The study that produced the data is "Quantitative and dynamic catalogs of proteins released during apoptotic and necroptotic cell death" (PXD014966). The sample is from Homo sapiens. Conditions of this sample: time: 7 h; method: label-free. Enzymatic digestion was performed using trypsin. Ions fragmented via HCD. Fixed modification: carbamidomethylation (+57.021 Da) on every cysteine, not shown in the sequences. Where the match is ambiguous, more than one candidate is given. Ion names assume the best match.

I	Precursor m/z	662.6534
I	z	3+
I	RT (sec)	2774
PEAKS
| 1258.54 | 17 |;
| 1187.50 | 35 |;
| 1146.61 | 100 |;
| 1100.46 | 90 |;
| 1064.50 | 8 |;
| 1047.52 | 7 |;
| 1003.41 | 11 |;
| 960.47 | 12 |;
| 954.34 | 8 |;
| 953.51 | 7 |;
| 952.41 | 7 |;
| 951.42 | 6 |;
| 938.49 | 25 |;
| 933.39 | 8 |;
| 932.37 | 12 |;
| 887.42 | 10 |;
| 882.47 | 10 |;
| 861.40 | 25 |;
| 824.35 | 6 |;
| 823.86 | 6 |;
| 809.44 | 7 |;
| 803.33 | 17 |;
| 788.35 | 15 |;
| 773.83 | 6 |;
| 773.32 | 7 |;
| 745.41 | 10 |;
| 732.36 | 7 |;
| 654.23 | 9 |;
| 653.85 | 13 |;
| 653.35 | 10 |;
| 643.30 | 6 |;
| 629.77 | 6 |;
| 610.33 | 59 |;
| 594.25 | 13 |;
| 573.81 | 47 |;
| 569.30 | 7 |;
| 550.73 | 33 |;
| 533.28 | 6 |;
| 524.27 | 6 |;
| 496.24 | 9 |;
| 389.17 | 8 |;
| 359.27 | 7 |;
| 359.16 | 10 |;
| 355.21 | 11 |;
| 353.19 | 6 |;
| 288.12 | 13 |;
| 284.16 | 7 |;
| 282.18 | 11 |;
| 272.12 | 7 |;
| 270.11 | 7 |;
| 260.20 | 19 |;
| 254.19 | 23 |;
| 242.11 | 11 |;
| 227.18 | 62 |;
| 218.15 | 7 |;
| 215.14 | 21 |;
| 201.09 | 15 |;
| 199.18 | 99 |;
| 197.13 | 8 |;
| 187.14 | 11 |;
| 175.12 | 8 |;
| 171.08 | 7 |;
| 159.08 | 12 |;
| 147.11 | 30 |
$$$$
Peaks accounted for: y_1 +K 147.11 | y_2 +A 218.15 | y_3 +H 355.21 | y_5 +CQ 643.30 | y_6 +C 803.33 | y_7 +E 932.37 | y_8 +A 1003.41 | y_9 +P 1100.46 | y_9(2+) 550.73 | y_10 +S 1187.50 | y_10(2+) 594.25 | y_11 +A 1258.54 | y_11(2+) 629.77 | y_14(2+) +SAE 773.32 | y_15(2+) +T 823.86 | b_2 +LI 227.18 | a_2 199.18 | internal-SA 159.08 | internal-IT-CO 187.14 | internal-IT-H2O 197.13 | internal-AE 201.09 | internal-IT 215.14 | internal-SAE-H2O 270.11 | internal-AEA 272.12 | internal-SAE 288.12 | internal-SAEA 359.16 | internal-TSAE 389.17
Proposed peptide: LIITSAEASPAECCQHAK
Conf.: 0.99
Also possible: none in contention
Elemental formula: C82H136N24O29S2 | Calculated monoisotopic mass: 1984.9346 Da | Precursor mass error: +1.9 ppm | Share of listed intensity explained: 51% | Backbone bonds with an ion: 13 of 17 | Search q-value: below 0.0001 | Species: Homo sapiens
Probable co-eluting peptide: ELQAHGADELLK, 2+, precursor 662.35. Ions: y_2 260.20 | y_7 745.41 | y_8 882.47 | b_9 951.42 | b_10 1064.50